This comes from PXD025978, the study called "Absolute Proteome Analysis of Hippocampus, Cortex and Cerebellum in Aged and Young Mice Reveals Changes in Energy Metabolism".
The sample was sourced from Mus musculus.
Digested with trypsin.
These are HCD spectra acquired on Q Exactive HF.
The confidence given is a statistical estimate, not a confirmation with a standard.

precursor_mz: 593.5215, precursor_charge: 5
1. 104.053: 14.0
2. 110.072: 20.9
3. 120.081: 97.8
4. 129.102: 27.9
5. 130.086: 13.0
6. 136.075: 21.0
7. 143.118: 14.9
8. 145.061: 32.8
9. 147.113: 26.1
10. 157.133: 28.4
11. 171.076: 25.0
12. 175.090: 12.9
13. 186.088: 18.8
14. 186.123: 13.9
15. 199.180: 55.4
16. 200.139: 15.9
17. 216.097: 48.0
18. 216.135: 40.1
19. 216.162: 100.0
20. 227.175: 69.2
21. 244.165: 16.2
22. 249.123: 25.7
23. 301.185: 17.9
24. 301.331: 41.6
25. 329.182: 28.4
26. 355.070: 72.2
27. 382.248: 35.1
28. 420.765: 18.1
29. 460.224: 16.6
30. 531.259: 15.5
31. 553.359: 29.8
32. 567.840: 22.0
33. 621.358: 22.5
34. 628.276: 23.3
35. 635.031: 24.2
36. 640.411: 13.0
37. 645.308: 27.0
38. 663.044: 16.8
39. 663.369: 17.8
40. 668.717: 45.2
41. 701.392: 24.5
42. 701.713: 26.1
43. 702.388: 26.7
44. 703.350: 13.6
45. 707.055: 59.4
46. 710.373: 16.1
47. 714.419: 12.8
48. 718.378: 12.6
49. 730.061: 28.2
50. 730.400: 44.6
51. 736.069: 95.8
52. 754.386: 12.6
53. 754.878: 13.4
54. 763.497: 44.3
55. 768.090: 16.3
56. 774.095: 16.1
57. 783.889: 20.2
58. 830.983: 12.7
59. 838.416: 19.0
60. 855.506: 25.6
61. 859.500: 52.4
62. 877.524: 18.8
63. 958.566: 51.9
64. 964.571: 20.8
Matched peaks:
y1: 147.11
y4: 553.36
y6: 763.50
y6^2: 382.25
y7: 877.52
y8: 964.57
y10^2: 567.84
y14^2: 830.98
y16^3: 635.03
y17^3: 668.72
y18^3: 707.06
y19^3: 736.07
b2: 145.06
b3: 216.10
b4: 329.18
b5: 460.22
b6: 531.26
b7: 645.31
y1-H2O: 129.10
y1-NH3: 130.09
y3-NH3^2: 200.14
b7-NH3: 628.28
a4: 301.19
immonium M: 104.05
immonium H: 110.07
Call: SGAIMANLSDTEIQREIGISNPLHRLK [0.99]
Mods: none; Calculated monoisotopic mass: 2962.5658 Da; Error: +1.8 ppm; Cleavages seen: 17 of 26; Protein: Liprin-alpha-3 (Ppfia3, P60469); Protein's organism: Mus musculus; Observed mass: 2962.571 Da